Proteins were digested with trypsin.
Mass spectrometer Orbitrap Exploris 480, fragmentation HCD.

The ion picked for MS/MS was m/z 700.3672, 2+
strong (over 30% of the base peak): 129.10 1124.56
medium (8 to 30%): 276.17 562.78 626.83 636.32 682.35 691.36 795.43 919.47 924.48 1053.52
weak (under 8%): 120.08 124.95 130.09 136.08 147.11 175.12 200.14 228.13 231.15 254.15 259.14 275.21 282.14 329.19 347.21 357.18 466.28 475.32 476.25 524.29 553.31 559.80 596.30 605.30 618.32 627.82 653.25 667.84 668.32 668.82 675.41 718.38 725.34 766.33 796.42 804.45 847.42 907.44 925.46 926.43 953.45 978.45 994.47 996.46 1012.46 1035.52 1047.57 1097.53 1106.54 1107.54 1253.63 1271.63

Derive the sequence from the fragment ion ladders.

A neutral mass of 1398.720 Da follows from the precursor at m/z 700.3672 with charge 2+.

Stepping through the y ions from the C-terminus, beginning from water plus a proton (19.018):
y1 147.11: +128.09 = K
y3 466.28: +319.17 = a gap consistent with R + Y
y4 553.31: +87.03 = S
y5 682.35: +129.04 = E
y6 795.43: +113.08 = L/I
y7 924.48: +129.05 = E
y8 1053.52: +129.04 = E
y9 1124.56: +71.04 = A
The gap from the last y ion to the whole peptide (MH+) is 275.17, which corresponds to a gap consistent with F + K

Start at 1.007 (a proton) and follow the b series from the N-terminus:
b2 276.17: +275.16 = a gap consistent with F + K
b3 347.21: +71.04 = A
b4 476.25: +129.04 = E
b5 605.30: +129.05 = E
b6 718.38: +113.08 = L/I
b7 847.42: +129.04 = E

Together the steps give [275.16]AEELES[319.17]K, with each open stretch written as its mass. Any L could be I.

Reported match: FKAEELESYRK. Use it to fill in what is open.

The gap of 275.16 is FK, calculated 275.163.
The gap of 319.17 is YR, calculated 319.164.
Peptide mass: 1398.714 Da (calculated).

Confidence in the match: confident
Ions assigned: 129.10 (y(1)-18), 1124.56 (y(9)), 276.17 (b(2)), 626.83 (y(10)^2), 1053.52 (y(8)), 924.48 (y(7)), 691.36 (precursor-18^2), 682.35 (y(5)), 795.43 (y(6)), 562.78 (y(9)^2), 553.31 (y(4)), 147.11 (y(1)), 347.21 (b(3)), 120.08 (imm(F)), 1107.54 (y(9)-17), 476.25 (b(4)), 718.38 (b(6)), 130.09 (y(1)-17), 259.14 (b(2)-17), 605.30 (b(5)), 847.42 (b(7)), 200.14 (internal KA), 329.19 (b(3)-18), 1106.54 (y(9)-18), 136.08 (imm(Y)), 466.28 (y(3))